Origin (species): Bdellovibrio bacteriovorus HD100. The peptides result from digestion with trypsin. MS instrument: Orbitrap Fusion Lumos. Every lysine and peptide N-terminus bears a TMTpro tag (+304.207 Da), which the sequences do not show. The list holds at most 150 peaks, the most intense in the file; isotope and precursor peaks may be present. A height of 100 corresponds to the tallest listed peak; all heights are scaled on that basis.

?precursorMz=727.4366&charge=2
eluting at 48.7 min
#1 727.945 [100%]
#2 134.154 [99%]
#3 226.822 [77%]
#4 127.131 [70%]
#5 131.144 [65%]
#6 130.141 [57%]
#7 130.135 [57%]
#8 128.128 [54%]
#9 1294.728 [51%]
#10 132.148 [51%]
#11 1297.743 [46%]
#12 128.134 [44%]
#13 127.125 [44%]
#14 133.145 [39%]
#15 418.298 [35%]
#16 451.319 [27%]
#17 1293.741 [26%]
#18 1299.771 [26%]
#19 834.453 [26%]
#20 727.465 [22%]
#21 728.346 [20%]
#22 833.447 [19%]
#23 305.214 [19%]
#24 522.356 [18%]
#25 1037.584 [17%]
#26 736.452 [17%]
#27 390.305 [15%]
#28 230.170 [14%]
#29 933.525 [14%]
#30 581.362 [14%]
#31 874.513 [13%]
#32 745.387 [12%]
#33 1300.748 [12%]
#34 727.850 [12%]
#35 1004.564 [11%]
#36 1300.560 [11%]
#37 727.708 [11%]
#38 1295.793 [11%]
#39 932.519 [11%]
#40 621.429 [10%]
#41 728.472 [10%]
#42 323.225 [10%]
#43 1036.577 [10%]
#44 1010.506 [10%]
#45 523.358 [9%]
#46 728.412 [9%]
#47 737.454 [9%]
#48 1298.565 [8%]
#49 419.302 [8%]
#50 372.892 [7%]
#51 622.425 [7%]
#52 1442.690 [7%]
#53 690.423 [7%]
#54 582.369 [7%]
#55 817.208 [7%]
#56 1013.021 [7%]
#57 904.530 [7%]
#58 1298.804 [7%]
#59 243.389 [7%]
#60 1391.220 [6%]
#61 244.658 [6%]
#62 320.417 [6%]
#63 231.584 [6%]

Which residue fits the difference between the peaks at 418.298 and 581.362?
Peak-to-peak difference 163.064; matches tyrosine (Y), residue mass 163.063.

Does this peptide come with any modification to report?
No modification to report.

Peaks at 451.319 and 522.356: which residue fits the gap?
The difference is 71.037, which corresponds to alanine (A), residue mass 71.037.

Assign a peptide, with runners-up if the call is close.
LYHDVAK
P(correct): 99%

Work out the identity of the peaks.
127.125 [reporter], 127.131 [reporter], 128.128 [reporter], 128.134 [reporter], 130.135 [reporter], 130.141 [reporter], 131.144 [reporter], 132.148 [reporter], 133.145 [reporter], 134.154 [reporter], 305.214 [tag ion], 390.305 [a1], 418.298 [b1], 419.302 [b1 iso1], 451.319 [y1], 522.356 [y2], 523.358 [y2 iso1], 581.362 [b2], 582.369 [b2 iso1], 621.429 [y3], 690.423 [a3], 736.452 [y4], 737.454 [y4 iso1], 833.447 [b4], 932.519 [b5], 1036.577 [y6]

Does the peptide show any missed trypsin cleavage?
Count: 0.